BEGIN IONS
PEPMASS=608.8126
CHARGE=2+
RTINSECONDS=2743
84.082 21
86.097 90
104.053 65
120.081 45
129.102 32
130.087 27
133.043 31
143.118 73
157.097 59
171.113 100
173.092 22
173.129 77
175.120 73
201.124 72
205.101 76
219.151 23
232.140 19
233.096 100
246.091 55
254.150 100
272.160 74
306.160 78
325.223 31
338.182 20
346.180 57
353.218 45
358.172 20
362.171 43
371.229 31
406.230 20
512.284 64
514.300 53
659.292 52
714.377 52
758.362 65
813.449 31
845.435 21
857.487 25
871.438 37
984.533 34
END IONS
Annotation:
y1	175.120
y2	306.160
y5	659.292
y6	758.362
y7	871.438
y8	984.533
b2	233.096
b3	346.180
a2	205.101
internal VTH	338.182
L/I immonium	86.097
M immonium	104.053
Sequence: TMLLVTHDMR (98%)
Chemical formula: C51H89N15O15S2
Calculated mass: 1215.6104 Da
Precursor mass error: +0.2 ppm
Intensity explained: 37%
From protein: Amino acid ABC transporter ATP-binding protein, PAAT family (Pden_3706, A1B8C9)
Organism: Paracoccus denitrificans
Observed mass: 1215.611 Da

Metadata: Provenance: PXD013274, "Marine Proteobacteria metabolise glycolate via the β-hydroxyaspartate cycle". The analysed material came from Paracoccus denitrificans PD1222. Conditions of this sample: strain: PD1222; material: cells; time: mid-exponential phase; extract: SDS lysate, tryptic peptides (SP3). Proteins were proteolysed with trypsin. These spectra were measured on Q Exactive.